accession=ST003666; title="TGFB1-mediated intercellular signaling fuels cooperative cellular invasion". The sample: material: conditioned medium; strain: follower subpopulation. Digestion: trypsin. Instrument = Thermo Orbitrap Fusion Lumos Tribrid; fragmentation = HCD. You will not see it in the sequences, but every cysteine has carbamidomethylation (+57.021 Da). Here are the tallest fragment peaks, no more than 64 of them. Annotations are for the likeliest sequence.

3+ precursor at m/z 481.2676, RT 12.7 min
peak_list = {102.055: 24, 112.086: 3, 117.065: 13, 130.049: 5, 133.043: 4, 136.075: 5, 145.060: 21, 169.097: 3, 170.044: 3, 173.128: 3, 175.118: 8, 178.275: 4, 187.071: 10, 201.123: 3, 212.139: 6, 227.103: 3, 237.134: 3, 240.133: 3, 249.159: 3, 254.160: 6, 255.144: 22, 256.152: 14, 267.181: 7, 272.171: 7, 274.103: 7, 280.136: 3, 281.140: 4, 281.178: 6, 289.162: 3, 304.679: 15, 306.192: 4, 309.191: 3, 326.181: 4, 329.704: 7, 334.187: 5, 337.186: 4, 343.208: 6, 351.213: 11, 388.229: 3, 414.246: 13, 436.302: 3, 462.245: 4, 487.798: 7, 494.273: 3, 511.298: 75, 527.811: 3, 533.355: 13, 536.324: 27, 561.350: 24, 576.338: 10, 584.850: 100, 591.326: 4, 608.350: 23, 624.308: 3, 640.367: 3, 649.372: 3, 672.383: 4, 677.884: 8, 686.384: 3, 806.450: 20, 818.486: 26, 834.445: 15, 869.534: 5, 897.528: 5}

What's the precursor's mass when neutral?
Evaluating 3 × (m/z − 1.00728) gives 1440.781 Da.

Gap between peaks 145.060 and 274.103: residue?
The observed gap, 129.043, agrees with the residue mass of glutamate (E), 129.043.

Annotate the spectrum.
102.06 is imm(E); 112.09 is imm(R-NH3); 117.07 is a2; 145.06 is b2; 169.10 is PA internal; 175.12 is y1; 187.07 is GE internal; 227.10 is EP internal; 240.13 is PAA internal; 254.16 is y2-H2O; 255.14 is y2-NH3; 256.15 is y5(2+); 272.17 is y2; 274.10 is b3; 304.68 is y6(2+); 326.18 is y3-NH3; 337.19 is PPAA internal; 343.21 is y3; 351.21 is PPR internal; 414.25 is y4; 487.80 is y9(2+); 494.27 is y5-NH3; 511.30 is y5; 527.81 is y10-NH3(2+); 536.32 is y10(2+); 561.35 is PPRPL internal; 576.34 is y11-NH3(2+); 584.85 is y11(2+); 591.33 is y6-NH3; 608.35 is y6; 624.31 is b6; 640.37 is y12-H2O(2+); 649.37 is y12(2+); 677.88 is y13(2+); 806.45 is a8; 818.49 is y8; 834.45 is b8

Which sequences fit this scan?
SGEPPRPLPPAAPR
Posterior probability: 0.99
Next best: none

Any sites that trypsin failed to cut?
It has none.

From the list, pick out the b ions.
b2, b3, b6 and b8.

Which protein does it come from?
Latent-transforming growth factor beta-binding protein 2 (LTBP2, Q14767), residues 533 to 546.